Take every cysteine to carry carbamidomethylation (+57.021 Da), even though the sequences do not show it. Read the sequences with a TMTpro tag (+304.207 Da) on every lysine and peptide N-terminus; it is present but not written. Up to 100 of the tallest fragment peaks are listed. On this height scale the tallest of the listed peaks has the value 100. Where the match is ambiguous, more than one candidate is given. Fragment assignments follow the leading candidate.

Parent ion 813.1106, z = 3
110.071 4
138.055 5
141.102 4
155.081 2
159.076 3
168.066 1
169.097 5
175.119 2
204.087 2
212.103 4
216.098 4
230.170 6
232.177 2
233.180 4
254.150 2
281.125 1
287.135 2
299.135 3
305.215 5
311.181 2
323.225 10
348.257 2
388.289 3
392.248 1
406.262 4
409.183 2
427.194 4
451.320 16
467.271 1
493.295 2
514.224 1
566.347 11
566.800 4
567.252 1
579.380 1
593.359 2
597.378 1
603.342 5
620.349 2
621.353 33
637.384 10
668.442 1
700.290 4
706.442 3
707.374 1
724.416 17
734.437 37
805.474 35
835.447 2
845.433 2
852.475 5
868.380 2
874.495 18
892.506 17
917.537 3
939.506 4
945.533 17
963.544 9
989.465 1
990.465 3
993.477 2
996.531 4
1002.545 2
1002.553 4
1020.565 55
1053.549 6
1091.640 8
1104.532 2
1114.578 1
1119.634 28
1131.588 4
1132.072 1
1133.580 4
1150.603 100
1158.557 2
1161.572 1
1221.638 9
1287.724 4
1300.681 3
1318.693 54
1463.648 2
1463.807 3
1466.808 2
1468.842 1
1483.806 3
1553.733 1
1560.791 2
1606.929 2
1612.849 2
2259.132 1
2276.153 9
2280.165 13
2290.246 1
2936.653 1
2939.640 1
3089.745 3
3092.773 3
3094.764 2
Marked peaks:
mz,ion
1150.603,y(9)
1020.565,b(8)
1318.693,y(11)
734.437,b(4)
805.474,b(5)
621.353,b(3)
1119.634,b(9)
874.495,b(6)-H2O
892.506,b(6)
945.533,b(7)-H2O
724.416,y(4)
451.320,y(1)
566.347,y(2)
637.384,y(3)
1221.638,y(10)
963.544,b(7)
1091.640,a(9)
1053.549,y(8)
305.215,cleaved tag
603.342,b(3)-H2O
169.097,int. PA
852.475,y(5)
566.800,y(9)-H2O 2+
1133.580,y(9)-NH3
996.531,y(7)
216.098,int. SQ
939.506,y(6)
1287.724,b(11)
141.102,int. PA-CO
406.262,b(1)
1002.553,b(8)-H2O
212.103,int. PGG
427.194,int. PGGSQ
1300.681,y(11)-H2O
299.135,int. PGGS
706.442,a(4)
159.076,int. AS
835.447,y(5)-NH3
254.150,int. GVP
493.295,b(2)
287.135,int. QSA
155.081,int. PG
593.359,a(3)
514.224,int. PGGSQS
Proposed sequence: TSQIASAGVPAPGGSQSADK
Confidence: confident, 99%
PTMs: only the fixed ones
Elemental formula: C91[13C]14H175N25[15N]4O36
Precursor mass error: -0.2 ppm
Intensity explained: 80%
Source protein: RCG54369 (Tmem145, A6J953)
Residues: 430-449
Taxon: Rattus norvegicus
Neutral mass: 2436.310 Da
Residues whose order the peaks leave open: none

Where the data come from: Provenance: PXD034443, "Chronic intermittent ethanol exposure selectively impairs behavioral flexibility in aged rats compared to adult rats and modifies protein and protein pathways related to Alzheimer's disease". The sample was sourced from Rattus norvegicus. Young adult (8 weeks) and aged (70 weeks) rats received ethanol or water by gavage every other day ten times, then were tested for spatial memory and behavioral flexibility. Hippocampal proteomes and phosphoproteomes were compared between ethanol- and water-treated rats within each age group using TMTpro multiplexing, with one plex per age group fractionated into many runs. The proteins were cleaved with trypsin. These spectra were measured on Q Exactive HF.